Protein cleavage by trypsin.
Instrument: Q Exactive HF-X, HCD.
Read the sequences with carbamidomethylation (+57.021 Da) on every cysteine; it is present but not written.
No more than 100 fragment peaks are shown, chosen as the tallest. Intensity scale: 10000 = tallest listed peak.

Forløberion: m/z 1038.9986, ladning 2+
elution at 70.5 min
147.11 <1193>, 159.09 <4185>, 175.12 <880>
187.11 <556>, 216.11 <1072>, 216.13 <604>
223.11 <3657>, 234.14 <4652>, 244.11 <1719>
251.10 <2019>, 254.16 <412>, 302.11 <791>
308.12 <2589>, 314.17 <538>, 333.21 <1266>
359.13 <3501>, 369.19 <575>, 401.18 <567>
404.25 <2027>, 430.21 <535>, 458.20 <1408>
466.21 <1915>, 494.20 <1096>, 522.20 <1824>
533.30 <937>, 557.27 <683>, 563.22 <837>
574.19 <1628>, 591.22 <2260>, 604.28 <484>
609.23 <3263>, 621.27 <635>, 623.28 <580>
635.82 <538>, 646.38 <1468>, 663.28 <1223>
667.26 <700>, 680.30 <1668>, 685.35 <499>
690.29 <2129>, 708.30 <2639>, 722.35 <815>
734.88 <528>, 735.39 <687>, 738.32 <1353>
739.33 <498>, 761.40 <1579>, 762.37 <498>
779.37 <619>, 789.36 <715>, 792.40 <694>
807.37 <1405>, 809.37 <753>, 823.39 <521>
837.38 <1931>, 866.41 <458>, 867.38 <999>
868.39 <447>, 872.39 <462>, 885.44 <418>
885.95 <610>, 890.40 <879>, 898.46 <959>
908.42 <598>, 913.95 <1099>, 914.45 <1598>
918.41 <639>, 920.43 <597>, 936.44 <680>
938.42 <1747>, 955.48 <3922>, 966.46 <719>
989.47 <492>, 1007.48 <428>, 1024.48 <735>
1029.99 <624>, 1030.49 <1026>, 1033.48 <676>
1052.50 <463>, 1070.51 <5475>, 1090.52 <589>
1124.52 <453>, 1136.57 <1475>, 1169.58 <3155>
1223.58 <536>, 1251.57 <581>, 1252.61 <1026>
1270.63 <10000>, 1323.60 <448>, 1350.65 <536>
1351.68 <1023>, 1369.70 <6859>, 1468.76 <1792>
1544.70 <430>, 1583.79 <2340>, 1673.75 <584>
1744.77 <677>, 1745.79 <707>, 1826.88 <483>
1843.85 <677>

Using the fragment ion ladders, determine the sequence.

The precursor at m/z 1038.9986 with charge 2+ has a neutral mass of 2075.983 Da.

y series read C-terminus first; origin at water plus a proton (19.018):
y1 147.11: +128.09 = K
y2 234.14: +87.03 = S
y3 333.21: +99.07 = V
y4 404.25: +71.04 = A
y5 533.30: +129.05 = E
y6 646.38: +113.08 = L/I
y7 761.40: +115.02 = D
y8 898.46: +137.06 = H
y9 955.48: +57.02 = G
y10 1070.51: +115.03 = D
y11 1169.58: +99.07 = V
y12 1270.63: +101.05 = T
y13 1369.70: +99.07 = V
y14 1468.76: +99.06 = V
y15 1583.79: +115.03 = D
y17 1826.88: +243.09 = a gap (could be D + Q, or E + N, or G + W, in either order)
Gap between the last y ion and the whole peptide (MH+): 250.11 = a gap (could be S + Y, in either order)

b series from the N-terminal end, starting value H+ (1.007):
b2 251.10: +250.09 = a gap (could be S + Y, in either order)
b3 308.12: +57.02 = G
b4 494.20: +186.08 = W
b5 609.23: +115.03 = D
b6 708.30: +99.07 = V
b7 807.37: +99.07 = V
b8 908.42: +101.05 = T
b9 1007.48: +99.06 = V
b ion 1544.70: +537.22 = an unresolved gap
b ion 1673.75: +129.05 = E
b ion 1744.77: +71.02 = A
b ion 1843.85: +99.08 = V
From the end of the b ladder to the whole peptide (MH+, less water): 215.13 = a gap (could be K + S, in either order)

These steps get as far as [gap 250.09]GWDVVTVDGHDLEAVSK, leaving the gaps open. Any L could be I.

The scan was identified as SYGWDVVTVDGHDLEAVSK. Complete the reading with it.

SY weighs 250.095, for the gap of 250.09.
The whole peptide comes to 2075.980 Da, against 2075.983 measured.

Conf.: almost certain, 99%
Matched peaks:
ion	m/z
y12	1270.63
y13	1369.70
y10	1070.51
y2	234.14
immonium W	159.09
y9	955.48
a2	223.11
int(GWD)	359.13
b5	609.23
y11	1169.58
b6	708.30
b3	308.12
y15	1583.79
b5-H2O	591.22
b6-H2O	690.29
y4	404.25
b2	251.10
b15²⁺	837.38
a4	466.21
y14	1468.76
int(GW)	244.11
a6	680.30
y17²⁺ isotope	914.45
y7	761.40
y6	646.38
int(GWDV)	458.20
b7	807.37
y3	333.21
y1	147.11
y17²⁺	913.95
b4	494.20
int(GW-CO)	216.11
precursor-NH3²⁺	1030.49
y12-H2O	1252.61
y13-H2O	1351.68
y8	898.46
y5	533.30
b8-H2O	890.40
int(WD)	302.11
b7-H2O	789.36
y15²⁺	792.40
y14²⁺ isotope	735.39
b16	1744.77
b17	1843.85
precursor-H2O²⁺	1029.99
a7	779.37
y2-H2O	216.13
b8	908.42
b15	1673.75
int(WDV)	401.18
int(VS)	187.11
y12²⁺	635.82
int(DVV)	314.17
y14²⁺	734.88
y13²⁺	685.35
b9-H2O	989.47
y17	1826.88
y10-H2O	1052.50
b14	1544.70
b9	1007.48
y16²⁺	885.44